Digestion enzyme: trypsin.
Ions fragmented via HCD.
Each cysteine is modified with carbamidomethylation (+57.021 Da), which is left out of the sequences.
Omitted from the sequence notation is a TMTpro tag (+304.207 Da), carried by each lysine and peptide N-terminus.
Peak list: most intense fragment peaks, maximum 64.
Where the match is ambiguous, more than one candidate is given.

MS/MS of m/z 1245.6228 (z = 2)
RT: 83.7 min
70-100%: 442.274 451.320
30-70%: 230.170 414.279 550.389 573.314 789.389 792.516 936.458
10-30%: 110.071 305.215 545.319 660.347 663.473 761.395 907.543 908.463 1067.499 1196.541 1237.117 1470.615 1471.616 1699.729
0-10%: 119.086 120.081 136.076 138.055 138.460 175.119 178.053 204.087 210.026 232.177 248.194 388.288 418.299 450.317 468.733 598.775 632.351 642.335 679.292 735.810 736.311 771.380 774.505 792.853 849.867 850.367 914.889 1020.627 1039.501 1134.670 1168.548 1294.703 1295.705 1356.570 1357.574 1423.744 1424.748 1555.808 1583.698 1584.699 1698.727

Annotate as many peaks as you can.
451.320 y1 | 550.389 y2 | 663.473 y3 | 792.516 y4 | 907.543 y5 | 1020.627 y6 | 1134.670 y7 | 1294.703 y8 | 1423.744 y9 | 442.274 b1 | 573.314 b2 | 660.347 b3 | 789.389 b4 | 936.458 b5 | 1067.499 b6 | 1196.541 b7 | 598.775 b7²⁺ | 1356.570 b8 | 1470.615 b9 | 735.810 b9²⁺ | 1583.698 b10 | 1698.727 b11 | 849.867 b11²⁺ | 774.505 y4-H2O | 642.335 b3-H2O | 771.380 b4-H2O | 414.279 a1 | 545.319 a2 | 632.351 a3 | 761.395 a4 | 908.463 a5 | 1039.501 a6 | 1168.548 a7 | 1237.117 prec-NH3²⁺ | 110.071 Imm-H | 120.081 Imm-F | 305.215 whole tag | 736.311 b9²⁺ M+1 | 850.367 b11²⁺ M+1 | 1295.705 y8 M+1 | 1357.574 b8 M+1 | 1424.748 y9 M+1 | 1471.616 b9 M+1 | 1584.699 b10 M+1 | 1699.729 b11 M+1

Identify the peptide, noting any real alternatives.
* HMSEFMECNLDELVK (99%)

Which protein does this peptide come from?
Proteasome subunit alpha type-1 (Psma1, Q9R1P4, Mus musculus), residues 175 to 189.